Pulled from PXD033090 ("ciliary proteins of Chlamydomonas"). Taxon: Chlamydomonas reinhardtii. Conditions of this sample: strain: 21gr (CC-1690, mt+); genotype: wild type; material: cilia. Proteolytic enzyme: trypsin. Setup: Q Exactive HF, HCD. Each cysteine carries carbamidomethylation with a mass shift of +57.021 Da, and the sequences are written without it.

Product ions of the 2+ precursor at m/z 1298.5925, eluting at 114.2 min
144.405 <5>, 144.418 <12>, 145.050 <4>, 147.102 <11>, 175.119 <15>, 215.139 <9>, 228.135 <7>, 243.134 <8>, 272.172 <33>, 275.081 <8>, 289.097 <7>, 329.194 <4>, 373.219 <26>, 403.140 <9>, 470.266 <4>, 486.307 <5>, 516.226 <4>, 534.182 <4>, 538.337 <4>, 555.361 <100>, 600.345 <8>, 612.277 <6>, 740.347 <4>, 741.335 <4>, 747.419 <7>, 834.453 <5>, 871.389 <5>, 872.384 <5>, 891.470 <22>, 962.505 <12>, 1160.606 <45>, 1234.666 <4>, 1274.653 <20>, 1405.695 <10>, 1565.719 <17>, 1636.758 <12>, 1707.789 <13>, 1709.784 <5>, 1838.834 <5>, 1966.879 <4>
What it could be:
* EIINCQMAACMNPTAGSFNITPR, 0.99
PTMs: only the fixed ones
Chemical formula: C107H174N32O35S4
Monoisotopic mass: 2595.1702 Da
Error: +0.1 ppm
Explained intensity: 68%
Cleavages seen: 19 of 22
Precursor neutral mass: 2595.170 Da
Order not fixed by the main ion series: E1-I2, I3-N4, P13-T14
Matched peaks: 175.119 y1, 272.172 y2, 373.219 y3, 486.307 y4, 600.345 y5, 747.419 y6, 834.453 y7, 891.470 y8, 962.505 y9, 1160.606 y11, 1274.653 y12, 1405.695 y13, 1565.719 y14, 1636.758 y15, 1707.789 y16, 1838.834 y17, 1966.879 y18, 243.134 b2, 470.266 b4, 612.277 b5-18, 740.347 b6-18, 871.389 b7-18, 215.139 a2, 228.135 int IN, 275.081 int NC, 289.097 int CQ, 403.140 int NCQ, 516.226 int INCQ, 534.182 int NCQM